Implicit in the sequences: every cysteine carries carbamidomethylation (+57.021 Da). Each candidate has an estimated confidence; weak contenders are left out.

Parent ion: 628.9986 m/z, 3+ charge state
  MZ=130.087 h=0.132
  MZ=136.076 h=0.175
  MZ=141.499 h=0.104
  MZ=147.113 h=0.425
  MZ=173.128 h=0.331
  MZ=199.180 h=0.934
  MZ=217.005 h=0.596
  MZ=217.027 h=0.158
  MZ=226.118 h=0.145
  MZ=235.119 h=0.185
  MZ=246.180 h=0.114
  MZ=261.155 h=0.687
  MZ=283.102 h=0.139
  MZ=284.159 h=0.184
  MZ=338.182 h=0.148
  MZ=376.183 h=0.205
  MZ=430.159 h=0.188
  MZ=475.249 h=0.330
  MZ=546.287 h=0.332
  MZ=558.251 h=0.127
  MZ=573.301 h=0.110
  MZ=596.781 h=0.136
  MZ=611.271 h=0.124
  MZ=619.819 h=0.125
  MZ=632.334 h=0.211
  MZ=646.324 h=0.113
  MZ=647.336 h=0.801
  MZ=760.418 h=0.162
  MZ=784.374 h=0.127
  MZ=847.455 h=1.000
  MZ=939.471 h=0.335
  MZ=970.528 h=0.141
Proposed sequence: LITVHM[Oxidation]GNGVSLTAVDGGK
Match confidence: 99%
Elemental formula: C80H137N23O27S | Theoretical neutral mass: 1883.9775 Da | Bond coverage: 9 of 18 | Precursor neutral mass: 1883.974 Da | Residues the ladder does not order: L1-G9
Interpreted peaks:
ion	m/z
y1	147.113
y3	261.155
y4	376.183
y5	475.249
y6	546.287
y7	647.336
y8	760.418
y9	847.455
b9	939.471
y1-17	130.087
a2	199.180
TVH internal	338.182

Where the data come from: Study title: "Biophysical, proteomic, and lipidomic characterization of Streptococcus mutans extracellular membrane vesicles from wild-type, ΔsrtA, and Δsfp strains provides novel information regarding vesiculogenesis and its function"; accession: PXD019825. The sample derives from Streptococcus mutans serotype C. Recorded for this sample: material: cytoplasmic membrane; medium: Terleckyj defined medium; genotype: srtA deletion. Proteins were proteolysed with trypsin. The experiment used Q Exactive HF as its mass spectrometer.